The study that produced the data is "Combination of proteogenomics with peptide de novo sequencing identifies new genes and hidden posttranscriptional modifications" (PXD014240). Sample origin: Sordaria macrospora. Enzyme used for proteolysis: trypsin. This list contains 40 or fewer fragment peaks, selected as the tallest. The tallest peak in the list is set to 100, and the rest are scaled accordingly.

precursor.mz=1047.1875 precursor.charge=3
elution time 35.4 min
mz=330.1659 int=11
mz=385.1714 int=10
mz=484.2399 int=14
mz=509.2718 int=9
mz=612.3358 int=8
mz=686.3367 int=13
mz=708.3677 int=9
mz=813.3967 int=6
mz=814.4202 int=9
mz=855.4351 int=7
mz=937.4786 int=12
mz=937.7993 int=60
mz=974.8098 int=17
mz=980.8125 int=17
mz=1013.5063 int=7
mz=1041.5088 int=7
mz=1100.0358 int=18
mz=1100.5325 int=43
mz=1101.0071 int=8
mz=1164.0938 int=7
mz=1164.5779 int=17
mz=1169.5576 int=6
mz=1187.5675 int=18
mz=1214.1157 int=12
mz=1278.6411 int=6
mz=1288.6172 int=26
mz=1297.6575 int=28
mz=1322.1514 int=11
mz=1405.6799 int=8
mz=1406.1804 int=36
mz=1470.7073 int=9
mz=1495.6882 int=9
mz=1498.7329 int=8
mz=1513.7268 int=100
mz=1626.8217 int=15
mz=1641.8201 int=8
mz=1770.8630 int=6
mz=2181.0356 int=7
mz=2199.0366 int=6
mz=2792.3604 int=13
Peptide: TVEPASEVKPTTEEKPQTSSSAFAQSGFAK
ID confidence: very likely
Other possibilities: none close
Molecular formula: C136H215N35O50
Theoretical neutral mass: 3138.5357 Da
Backbone bonds with an ion: 13 of 29
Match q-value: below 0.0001
Protein: RanBD1 domain-containing protein (SMACR_01674, A0A8S9A463)
Location: 163-192
Species: Sordaria macrospora
Stretches of unproven order: T1-E3, P4-V8, P10-E13, P16-Q17, S21-A22, A24-Q25, S26-K30
Annotation:
1513.73  y15
1100.53  y11
1288.62  y13
1187.57  y12
1100.04  y21++
1626.82  b15
484.24  int(EEKP)
686.34  int(PTTEEK)
2792.36  y27-H2O
330.17  b3
385.17  int(EPAS)
509.27  y5
708.37  y7
1641.82  y16
612.34  int(PASEVK)
1498.73  b14
855.44  y8
2181.04  y21-H2O
1041.51  precursor-NH3+++
1013.51  y10
813.40  b8
1169.56  y12-H2O
1770.86  y17
2199.04  y21